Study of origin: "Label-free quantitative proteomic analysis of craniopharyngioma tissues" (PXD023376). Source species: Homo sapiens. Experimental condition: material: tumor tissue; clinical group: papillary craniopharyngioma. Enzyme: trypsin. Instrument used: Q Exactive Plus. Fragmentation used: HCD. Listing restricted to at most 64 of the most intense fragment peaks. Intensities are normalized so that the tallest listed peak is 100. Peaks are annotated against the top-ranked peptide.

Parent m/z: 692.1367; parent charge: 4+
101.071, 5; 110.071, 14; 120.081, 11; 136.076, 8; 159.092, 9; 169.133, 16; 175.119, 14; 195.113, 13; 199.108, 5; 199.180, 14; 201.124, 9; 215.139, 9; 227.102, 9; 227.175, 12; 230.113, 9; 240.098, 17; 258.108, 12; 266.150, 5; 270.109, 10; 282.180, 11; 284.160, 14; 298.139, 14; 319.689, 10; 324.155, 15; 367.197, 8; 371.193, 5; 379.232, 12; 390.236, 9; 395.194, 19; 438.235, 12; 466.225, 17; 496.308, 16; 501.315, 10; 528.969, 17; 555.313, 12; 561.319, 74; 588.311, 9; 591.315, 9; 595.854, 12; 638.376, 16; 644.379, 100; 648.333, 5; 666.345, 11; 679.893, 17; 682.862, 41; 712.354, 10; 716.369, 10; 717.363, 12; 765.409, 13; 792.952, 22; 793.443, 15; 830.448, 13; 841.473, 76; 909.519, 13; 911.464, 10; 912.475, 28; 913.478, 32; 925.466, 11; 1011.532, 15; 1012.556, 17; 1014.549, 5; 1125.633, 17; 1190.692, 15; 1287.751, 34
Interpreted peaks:
| m/z | ion |
|---|---|
| 101.07 | imm Q |
| 110.07 | imm H |
| 175.12 | y1+ |
| 195.11 | internal PP |
| 199.11 | internal TP |
| 201.12 | internal SI |
| 215.14 | internal TL |
| 227.10 | internal PE |
| 266.15 | internal APP |
| 270.11 | b3-H2O+ |
| 282.18 | internal PAL |
| 284.16 | internal PVS |
| 298.14 | internal PEA |
| 319.69 | y5++ |
| 324.16 | internal PPE |
| 379.23 | internal PPAL |
| 395.19 | internal PPEA |
| 466.23 | b5-H2O+ |
| 501.32 | y4+ |
| 528.97 | y15+++ |
| 561.32 | y16+++ |
| 595.85 | y11++ |
| 638.38 | y5+ |
| 644.38 | y12++ |
| 666.35 | b7-H2O+ |
| 679.89 | y13++ |
| 765.41 | b8-H2O+ |
| 792.95 | y15++ |
| 841.47 | y16++ |
| 909.52 | y8+ |
| 1190.69 | y11+ |
| 1287.75 | y12+ |
Plausible peptides: {"EGTPVSIVVTTPPEAPPALGTLHVVQR": "90%"}
Molecular formula: C124H205N33O38; Matched intensity: 60%; Bonds covered: 9 of 26; Taxon: Homo sapiens; Neutral mass: 2764.518 Da